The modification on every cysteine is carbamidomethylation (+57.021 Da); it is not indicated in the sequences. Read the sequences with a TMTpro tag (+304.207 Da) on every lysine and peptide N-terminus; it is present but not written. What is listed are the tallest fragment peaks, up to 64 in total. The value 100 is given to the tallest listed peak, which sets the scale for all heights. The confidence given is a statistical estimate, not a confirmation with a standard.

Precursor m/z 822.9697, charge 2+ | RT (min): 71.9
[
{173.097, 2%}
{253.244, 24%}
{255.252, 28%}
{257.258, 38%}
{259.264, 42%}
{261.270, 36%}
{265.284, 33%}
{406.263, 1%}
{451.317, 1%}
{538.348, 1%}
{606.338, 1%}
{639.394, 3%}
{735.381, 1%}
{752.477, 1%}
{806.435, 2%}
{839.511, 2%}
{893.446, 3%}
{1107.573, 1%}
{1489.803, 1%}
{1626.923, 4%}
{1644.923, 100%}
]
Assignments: y1+ +K at 451.317; y2+ +S at 538.348; y3+ +T at 639.394; y4+ +I at 752.477; y5+ +S at 839.511; b1+ +T at 406.263; b3+ +AE at 606.338; b4+ +E at 735.381; b6+ +AS at 893.446; b8+ +IT at 1107.573; p+ at 1644.923
Peptide: TAEEASITSK
How sure: 0.90
Modifications: only the fixed ones
Precursor mass error: +1.3 ppm

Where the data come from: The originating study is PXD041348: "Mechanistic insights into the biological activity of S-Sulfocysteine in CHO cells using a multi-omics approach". The specimen is from Cricetulus griseus. Cell pellets lysed in RIPA, reduced/alkylated, on-bead trypsin digestion (KingFisher), TMTpro 16plex labeling, mixed, high-pH reversed-phase fractionation; nanoLC on Aurora C18 column with timsTOF Pro in DDA-PASEF positive mode. Experimental condition: run type: fraction series; strain: CHO-K1 GS; material: cells; extract: tryptic peptides, high pH reversed-phase fraction; fraction: fraction 2. Cleaved with trypsin. Spectra were acquired on timsTOF Pro.